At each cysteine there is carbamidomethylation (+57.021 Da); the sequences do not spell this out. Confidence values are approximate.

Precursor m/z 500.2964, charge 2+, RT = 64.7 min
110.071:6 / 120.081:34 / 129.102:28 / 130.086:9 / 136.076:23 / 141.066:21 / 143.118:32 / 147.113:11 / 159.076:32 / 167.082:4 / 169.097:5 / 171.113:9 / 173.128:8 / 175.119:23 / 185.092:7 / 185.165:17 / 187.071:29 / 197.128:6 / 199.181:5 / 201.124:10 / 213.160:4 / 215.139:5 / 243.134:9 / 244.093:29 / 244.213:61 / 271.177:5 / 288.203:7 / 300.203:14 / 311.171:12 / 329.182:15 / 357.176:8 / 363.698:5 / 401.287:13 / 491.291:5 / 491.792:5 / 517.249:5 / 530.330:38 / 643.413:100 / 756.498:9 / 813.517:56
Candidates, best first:
#1 GEGIIEIIR [firm]
Mods: none
Molecular formula: C44H78N12O14
Theoretical neutral mass: 998.5760 Da
Share of listed intensity explained: 59%
Bonds covered: 7 of 8
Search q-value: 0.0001
Protein: Structural maintenance of chromosomes protein (EHI_164820, C4M1X5)
Residues: 644-652
Protein's organism: Entamoeba histolytica
What each peak is:
* 175.119 = y(1)
* 288.203 = y(2)
* 401.287 = y(3)
* 530.330 = y(4)
* 643.413 = y(5)
* 756.498 = y(6)
* 813.517 = y(7)
* 187.071 = b(2)
* 244.093 = b(3)
* 357.176 = b(4)
* 271.177 = y(2)-NH3
* 159.076 = a(2)
* 329.182 = a(4)
* 491.291 = parent-H2O^2
* 143.118 = internal GI-CO
* 171.113 = internal GI
* 215.139 = internal IE-CO
* 243.134 = internal IE
* 491.792 = parent-H2O^2+i

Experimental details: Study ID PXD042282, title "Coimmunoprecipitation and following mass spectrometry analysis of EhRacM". The specimen is from Entamoeba histolytica HM-1:IMSS. Sample conditions: strain: HM-1:IMSS; material: trophozoites; genotype: HA-EhRacM overexpression; treatment: DSP crosslinking; medium: BIS medium; extract: anti-HA co-immunoprecipitation eluate. The protease here was trypsin. The mass spectrometer was Orbitrap Fusion Lumos.